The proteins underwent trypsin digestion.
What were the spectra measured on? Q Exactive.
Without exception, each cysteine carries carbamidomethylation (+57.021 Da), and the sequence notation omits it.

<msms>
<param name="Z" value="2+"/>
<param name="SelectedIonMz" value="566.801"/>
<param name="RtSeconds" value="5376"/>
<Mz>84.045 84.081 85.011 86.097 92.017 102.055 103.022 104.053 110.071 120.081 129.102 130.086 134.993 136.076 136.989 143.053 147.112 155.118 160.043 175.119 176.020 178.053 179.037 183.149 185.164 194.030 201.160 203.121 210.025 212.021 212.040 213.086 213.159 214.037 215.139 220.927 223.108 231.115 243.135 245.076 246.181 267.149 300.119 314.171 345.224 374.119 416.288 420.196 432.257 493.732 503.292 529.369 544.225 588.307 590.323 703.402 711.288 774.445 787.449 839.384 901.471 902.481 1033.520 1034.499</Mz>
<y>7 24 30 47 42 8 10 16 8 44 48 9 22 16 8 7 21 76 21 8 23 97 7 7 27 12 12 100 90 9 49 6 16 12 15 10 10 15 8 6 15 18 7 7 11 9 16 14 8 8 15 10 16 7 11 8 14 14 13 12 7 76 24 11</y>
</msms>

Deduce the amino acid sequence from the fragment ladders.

Neutral mass 1131.587 Da (precursor m/z 566.801, 2+).

We read the y series from the C-terminus, starting from water plus a proton (19.018):
y1 147.112: +128.094 = K
y2 246.181: +99.069 = V
y4 416.288: +170.107 = a gap that could be A + V, or G + L/I
y5 529.369: +113.081 = L/I
y7 787.449: +258.080 = maybe E + E
y8 902.481: +115.032 = D
y9 1033.520: +131.039 = M
The whole peptide (MH+) lies 99.07 above the last y ion, matching V

Putting the steps together: VMD[258.080]L[170.107]VK. This is not a full sequence. L = Leu or Ile.

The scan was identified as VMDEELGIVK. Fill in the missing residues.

The gap of 258.080 is EE, calculated 258.085.
The gap of 170.107 is GI, calculated 170.106.
Total: 1131.585 Da calculated, 1131.587 Da from the precursor.

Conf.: near certain
Assigned peaks: 147.11 y1 | 246.18 y2 | 416.29 y4 | 529.37 y5 | 787.45 y7 | 902.48 y8 | 1033.52 y9 | 231.12 b2 | 129.10 y1-H2O | 130.09 y1-NH3 | 203.12 a2 | 374.12 int. DEE | 84.05 Imm-E-H2O | 84.08 Imm-K-NH3 | 86.10 Imm-L/I | 102.06 Imm-E | 104.05 Imm-M